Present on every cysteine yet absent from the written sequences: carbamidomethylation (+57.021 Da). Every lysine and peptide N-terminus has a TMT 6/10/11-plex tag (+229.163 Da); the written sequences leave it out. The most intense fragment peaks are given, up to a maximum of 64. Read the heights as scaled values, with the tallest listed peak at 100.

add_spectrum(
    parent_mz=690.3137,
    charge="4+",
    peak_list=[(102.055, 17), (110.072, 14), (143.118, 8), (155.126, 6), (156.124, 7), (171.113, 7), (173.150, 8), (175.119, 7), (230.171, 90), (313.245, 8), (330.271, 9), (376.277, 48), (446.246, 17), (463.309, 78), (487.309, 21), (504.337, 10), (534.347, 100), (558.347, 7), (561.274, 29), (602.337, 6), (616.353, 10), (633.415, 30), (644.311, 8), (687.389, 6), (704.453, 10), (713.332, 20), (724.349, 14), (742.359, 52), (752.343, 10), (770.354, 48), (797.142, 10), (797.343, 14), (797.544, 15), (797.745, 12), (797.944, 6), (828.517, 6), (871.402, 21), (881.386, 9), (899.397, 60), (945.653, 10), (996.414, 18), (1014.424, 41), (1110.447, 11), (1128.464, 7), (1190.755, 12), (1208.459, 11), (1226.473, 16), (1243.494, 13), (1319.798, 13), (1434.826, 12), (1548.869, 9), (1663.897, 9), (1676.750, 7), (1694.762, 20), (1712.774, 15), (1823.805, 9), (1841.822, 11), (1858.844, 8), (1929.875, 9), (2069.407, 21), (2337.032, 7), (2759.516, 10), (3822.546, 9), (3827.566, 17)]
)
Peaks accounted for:
376.277,y1 +K
463.309,y2 +S
534.347,y3 +A
633.415,y4 +V
704.453,y5 +A
1190.755,y7 +KE
1319.798,y8 +E
1434.826,y9 +D
1548.869,y10 +N
1663.897,y11 +D
446.246,b2 +TD
561.274,b3 +D
644.311,b4-H3PO4
1014.424,b14-H3PO4++
558.347,internal KEA
602.337,internal DEK
616.353,internal EKE
687.389,internal EKEA
102.055,Imm-E
230.171,whole tag
First choice: TDDT[Phospho]S[Phospho]GEDNDEKEAVASK
Certainty: 0.99
PTMs: phosphorylation on T4 and phosphorylation on S5
Formula: C98[13C]12H181N24[15N]3O50P2
Monoisotopic mass: 2757.2239 Da
Error: +0.6 ppm
Share of listed intensity explained: 47%
Backbone bonds with an ion: 12 of 17
Source protein: Nuclear receptor corepressor 2 (NCOR2, Q9Y618)
Residues: 550-567
Measured neutral mass: 2757.226 Da

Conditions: The sample comes from Homo sapiens. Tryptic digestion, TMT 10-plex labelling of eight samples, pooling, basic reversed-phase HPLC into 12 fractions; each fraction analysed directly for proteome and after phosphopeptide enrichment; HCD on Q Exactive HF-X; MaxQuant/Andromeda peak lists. The sample: strain: iPSC line with NKX2-1 GFP and SFTPC tdTomato reporters; material: iPSC-derived alveolar epithelial type 2 cells; genotype: doxycycline-inducible KRAS G12D in AAVS1; extract: phosphopeptide enrichment; tmt mix: doxycycline vs vehicle. Enzyme: trypsin. Instrument | Q Exactive HF-X. The software merged each recognised isotope cluster into one peak at charge 1.